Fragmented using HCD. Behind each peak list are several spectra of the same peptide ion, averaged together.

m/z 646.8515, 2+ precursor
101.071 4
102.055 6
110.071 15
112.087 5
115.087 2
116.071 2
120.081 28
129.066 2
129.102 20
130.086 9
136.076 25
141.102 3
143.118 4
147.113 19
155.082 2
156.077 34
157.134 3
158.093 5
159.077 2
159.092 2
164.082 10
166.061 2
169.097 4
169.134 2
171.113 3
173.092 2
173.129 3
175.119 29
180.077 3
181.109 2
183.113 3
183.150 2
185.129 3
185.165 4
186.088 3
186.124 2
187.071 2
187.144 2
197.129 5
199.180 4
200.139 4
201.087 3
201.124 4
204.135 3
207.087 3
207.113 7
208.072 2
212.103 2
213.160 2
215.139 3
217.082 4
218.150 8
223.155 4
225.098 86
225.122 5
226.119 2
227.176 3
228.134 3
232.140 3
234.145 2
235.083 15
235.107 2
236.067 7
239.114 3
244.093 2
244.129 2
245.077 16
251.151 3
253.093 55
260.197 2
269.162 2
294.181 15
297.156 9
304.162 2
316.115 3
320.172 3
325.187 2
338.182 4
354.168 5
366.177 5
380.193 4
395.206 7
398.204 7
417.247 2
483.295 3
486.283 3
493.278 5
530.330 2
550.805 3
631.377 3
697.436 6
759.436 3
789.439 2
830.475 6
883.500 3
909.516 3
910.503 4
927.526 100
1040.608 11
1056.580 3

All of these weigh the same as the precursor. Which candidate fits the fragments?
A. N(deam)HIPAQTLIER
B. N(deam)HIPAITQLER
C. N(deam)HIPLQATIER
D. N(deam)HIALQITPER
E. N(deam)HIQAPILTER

Candidate A.

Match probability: 99%
Ion assignments:
ion	m/z
y1	175.119
y2	304.162
y3	417.247
y4	530.330
y5	631.377
y6	759.436
y7	830.475
y8	927.526
y9	1040.608
b2	253.093
b3	366.177
y1-NH3	158.093
y8-H2O	909.516
y8-NH3	910.503
b2-H2O	235.083
b2-NH3	236.067
a2	225.098
a3	338.182
internal-PA-CO	141.102
internal-PA	169.097
internal-TL-CO	187.144
internal-TL-H2O	197.129
internal-LI-CO	199.180
internal-TL	215.139
internal-HI-CO	223.155
internal-LI	227.176
internal-HI	251.151
internal-PAQ	297.156
internal-PAQT	398.204
immonium Q	101.071
immonium E	102.055
immonium H	110.071
immonium R-NH3	112.087